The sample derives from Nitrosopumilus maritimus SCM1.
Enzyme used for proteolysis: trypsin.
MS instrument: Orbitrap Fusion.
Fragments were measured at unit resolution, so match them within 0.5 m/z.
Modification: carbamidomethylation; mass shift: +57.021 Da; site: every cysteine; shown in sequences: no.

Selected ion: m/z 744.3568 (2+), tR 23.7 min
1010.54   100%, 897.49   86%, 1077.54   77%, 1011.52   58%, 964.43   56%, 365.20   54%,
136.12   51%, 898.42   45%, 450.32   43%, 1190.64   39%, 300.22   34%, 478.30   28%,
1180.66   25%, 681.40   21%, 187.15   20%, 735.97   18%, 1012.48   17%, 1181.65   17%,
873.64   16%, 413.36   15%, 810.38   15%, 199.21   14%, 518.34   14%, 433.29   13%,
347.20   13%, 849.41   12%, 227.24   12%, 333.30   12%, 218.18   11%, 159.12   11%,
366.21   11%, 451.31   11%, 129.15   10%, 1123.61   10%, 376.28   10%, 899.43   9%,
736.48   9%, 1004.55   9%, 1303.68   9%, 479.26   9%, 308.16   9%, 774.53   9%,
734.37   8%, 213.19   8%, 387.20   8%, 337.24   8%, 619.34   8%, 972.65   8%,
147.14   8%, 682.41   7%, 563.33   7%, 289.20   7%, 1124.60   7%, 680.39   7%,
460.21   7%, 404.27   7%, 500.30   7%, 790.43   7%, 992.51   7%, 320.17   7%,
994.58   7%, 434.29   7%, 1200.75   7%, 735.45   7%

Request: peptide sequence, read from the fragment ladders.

A neutral mass of 1486.699 Da follows from the precursor at m/z 744.3568 with charge 2+.

y ions in order from the C-terminus, measured from water plus a proton (19.018):
y1 147.14: +128.12 = K/Q
y2 218.18: +71.04 = A
y3 333.30: +115.12 = D
y4 404.27: +70.97 = A
y5 518.34: +114.07 = N
y6 681.40: +163.06 = Y
y7 810.38: +128.98 = E
y8 897.49: +87.11 = S
y9 1010.54: +113.05 = L/I
y10 1123.61: +113.07 = L/I
y11 1180.66: +57.05 = G
Last y ion to MH+: 307.05 = tentatively C(+57.02) + F, or C(+57.02) + M(+15.99), order unknown

Start at 1.007 (a proton) and follow the b series from the N-terminus:
b 308.16: +307.15 = tentatively C(+57.02) + F, or C(+57.02) + M(+15.99), order unknown
b 365.20: +57.04 = G
b 478.30: +113.10 = L/I

From these steps alone: [307.15 Da]GLLSEYNADA(K/Q). Leu and Ile weigh the same, so both are written L.

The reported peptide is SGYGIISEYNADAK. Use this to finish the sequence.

- SGY: calculated 307.117, observed 307.15
Whole peptide: calculated 1486.694 Da, measured 1486.699.

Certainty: very strong
Peaks accounted for: 1010.54 -> y9 | 897.49 -> y8 | 1011.52 -> y9+i | 365.20 -> b4 | 136.12 -> imm. Y | 898.42 -> y8+i | 450.32 -> a5 | 478.30 -> b5 | 1180.66 -> y11 | 681.40 -> y6 | 1181.65 -> y11+i | 810.38 -> y7 | 518.34 -> y5 | 347.20 -> b4-18 | 333.30 -> y3 | 218.18 -> y2 | 366.21 -> b4+i | 129.15 -> y1-18 | 1123.61 -> y10 | 479.26 -> b5+i | 308.16 -> b3 | 387.20 -> y4-17 | 337.24 -> a4 | 147.14 -> y1 | 682.41 -> y6+i | 563.33 -> a6 | 1124.60 -> y10+i | 460.21 -> b5-18 | 404.27 -> y4 | 500.30 -> y5-18 | 790.43 -> b8-17 | 992.51 -> y9-18